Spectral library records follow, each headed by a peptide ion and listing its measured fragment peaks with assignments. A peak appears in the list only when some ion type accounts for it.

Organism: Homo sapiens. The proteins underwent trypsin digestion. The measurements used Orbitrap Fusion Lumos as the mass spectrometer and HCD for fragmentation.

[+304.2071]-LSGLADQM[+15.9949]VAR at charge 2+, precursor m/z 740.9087
(175.119,3) (y1)
(305.214,3) (intact tag)
(345.224,1) (y3)
(390.303,2) (a1)
(418.298,6) (b1)
(505.330,2) (b2)
(556.319,13) (y5-CH4SO)
(562.351,2) (b3)
(620.318,4) (y5)
(675.435,3) (b4)
(708.909,100) (prec-CH4SO++)
(731.904,2) (prec-H2O++)
(746.472,3) (b5)
(861.499,10) (b6)
(912.488,2) (y9-CH4SO)
(989.557,2) (b7)
(999.520,7) (y10-CH4SO)
(1063.516,3) (y10)
(1072.594,1) (b8-CH4SO)
Match confidence: firm, 99%

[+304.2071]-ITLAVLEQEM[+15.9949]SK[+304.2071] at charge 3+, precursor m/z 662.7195
(215.138,7) (int TL)
(240.097,11) (int EQ-H2O)
(243.133,8) (int LE)
(258.108,8) (int EQ)
(305.214,16) (intact tag)
(418.298,16) (b1)
(451.319,98) (y1)
(462.742,8) (y5-H2O++)
(519.345,11) (b2)
(520.342,8) (y2-H2O)
(538.351,48) (y2)
(621.388,16) (y3-CH4SO)
(632.430,28) (b3)
(685.386,22) (y3)
(703.467,91) (b4)
(750.431,11) (y4-CH4SO)
(802.535,100) (b5)
(814.429,18) (y4)
(915.618,23) (b6)
(925.462,7) (y5-NH3)
(942.488,8) (y5)
(1044.661,17) (b7)
Match confidence: firm, 99%